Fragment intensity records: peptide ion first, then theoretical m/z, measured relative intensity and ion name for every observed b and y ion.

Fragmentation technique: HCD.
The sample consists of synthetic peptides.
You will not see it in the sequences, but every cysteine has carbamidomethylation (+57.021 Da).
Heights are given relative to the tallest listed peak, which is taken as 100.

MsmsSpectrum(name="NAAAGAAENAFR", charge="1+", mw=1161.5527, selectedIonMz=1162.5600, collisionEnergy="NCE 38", mass_to_charge=[175.119,186.087,257.124,507.267,456.220,385.183,393.224,328.162,322.187,656.300,527.257,835.406,636.310,707.347,778.384,841.380,906.443,977.480,1048.517,770.343], i=[100,77,68,67,33,30,26,23,21,13,12,10,10,9,7,6,6,5,5,3], ann=["y1","b2","b3","y4","b6","b5","y3","b4","y2","b8","b7","y8","y5","y6","y7","b10","y9","y10","y11","b9"])

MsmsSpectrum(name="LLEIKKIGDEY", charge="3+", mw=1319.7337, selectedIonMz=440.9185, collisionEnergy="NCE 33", mass_to_charge=[182.081,604.332,852.446,227.175,724.351,965.530,483.269,356.218,547.790,596.256,725.492,1094.573,426.727,311.124,505.816], i=[100,64,46,39,37,27,25,21,13,9,8,6,5,4,3], ann=["y1","y10++","y7","b2","y6","y8","y8++","b3","y9++","y5","b6","y9","y7++","y2","b9++"])

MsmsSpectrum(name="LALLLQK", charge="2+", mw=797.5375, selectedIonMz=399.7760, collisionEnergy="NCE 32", mass_to_charge=[185.128,388.255,614.424,685.461,298.213,501.340,275.171,147.113,411.297,307.715,251.173,343.234], i=[100,85,82,71,67,62,61,20,16,2,1,1], ann=["b2","y3","y5","y6","b3","y4","y2","y1","b4","y5++","y4++","y6++"])

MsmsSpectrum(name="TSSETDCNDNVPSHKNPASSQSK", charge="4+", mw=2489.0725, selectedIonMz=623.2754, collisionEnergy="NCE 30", mass_to_charge=[634.323,189.087,704.357,695.980,623.955,536.267,768.005,740.879,423.218,818.400,798.392,683.857,542.281,855.414,352.682,585.797,935.429,1043.466,992.943,405.162,607.305,234.145,1124.380,946.495,662.297,1267.639,621.236,1010.337,147.113,738.994,473.751,449.235,797.016,506.209], i=[100,28,14,13,13,11,10,10,10,9,9,8,8,8,7,5,5,4,4,4,3,3,3,3,3,3,3,2,2,2,2,2,2,1], ann=["y12++","b2","y7","y19+++","y17+++","y5","y21+++","y14++","y12+++","y8","y15++","y13++","y10++","y16++","y7++","y11++","y17++","y19++","y18++","b4","y6","y2","b10","y9","y18+++","y12","b6","b9","y1","y20+++","y9++","y4","y22+++","b5"])

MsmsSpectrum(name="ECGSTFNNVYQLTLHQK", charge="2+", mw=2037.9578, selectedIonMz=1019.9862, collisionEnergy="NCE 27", mass_to_charge=[1030.568,412.230,626.362,1357.722,867.505,1243.679,739.446,525.314,1504.791,1129.636,275.171,147.113], i=[100,93,76,67,65,64,32,32,32,28,24,12], ann=["y8","y3","y5","y11","y7","y10","y6","y4","y12","y9","y2","y1"])

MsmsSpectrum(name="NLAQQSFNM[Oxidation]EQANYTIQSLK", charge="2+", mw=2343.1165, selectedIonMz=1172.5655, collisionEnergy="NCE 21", mass_to_charge=[475.287,347.229,689.419,555.289,1059.002,1037.563,966.525,1023.483,427.230,588.372,1555.742,228.134,959.454,642.321,852.483,1165.621,1050.467,1294.664,1789.843,1441.699,299.171,789.389,1179.510,1307.568,260.197,1655.712,1378.606,1702.811,1492.649,903.432,1756.760,1115.544,147.113,1917.901], i=[100,73,70,53,51,50,47,42,37,36,33,33,33,28,26,25,24,23,23,22,20,20,19,16,16,15,14,11,11,10,10,9,7,7], ann=["y4","y3","y6","b5","y18++","y9","y8","y17++","b4","y5","y13","b2","y16++","b6","y7","y10","b9","y11","y15","y12","b3","b7","b10","b11","y2","b14","b12","y14","b13","b8","b15","y19++","y1","y16"])

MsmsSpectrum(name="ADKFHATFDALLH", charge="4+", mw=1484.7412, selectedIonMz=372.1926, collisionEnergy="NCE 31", mass_to_charge=[156.077,269.161,382.245,386.193,517.241,300.150,599.294,187.071,335.669,459.727,453.282,670.331,771.378,1033.474,191.626,462.235,568.309,918.447,552.759,358.192,227.145], i=[100,40,17,12,10,8,8,7,6,6,6,4,4,2,2,2,1,1,1,1,1], ann=["y1","y2","y3","b7++","b9++","b5++","b5","b2","b6++","b8++","y4","b6","b7","b9","y3++","b4","y5","b8","b10++","y6++","y4++"])

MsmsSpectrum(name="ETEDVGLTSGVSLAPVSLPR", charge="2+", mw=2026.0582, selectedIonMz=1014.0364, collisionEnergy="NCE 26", mass_to_charge=[668.409,939.562,1283.732,739.446,1182.684,1095.652,1453.837,272.172,744.341,574.235,852.530,475.167,1088.511,1038.631,472.288,845.389,1359.664,1396.816,631.257,385.256,989.442,932.421,1288.627,1175.543,175.119,776.956,1552.906,231.098,360.140,898.991,1667.933,571.356], i=[100,69,62,53,48,42,40,28,23,19,16,16,15,15,15,13,12,11,10,7,5,5,4,3,3,3,3,2,1,1,1,1], ann=["y6","y9","y13","y7","y12","y11","y15","y2","b7","b5","y8","b4","b11","y10","y4","b8","b14","y14","b6","y3","b10","b9","b13","b12","y1","y16++","y16","b2","b3","y18++","y17","y5"])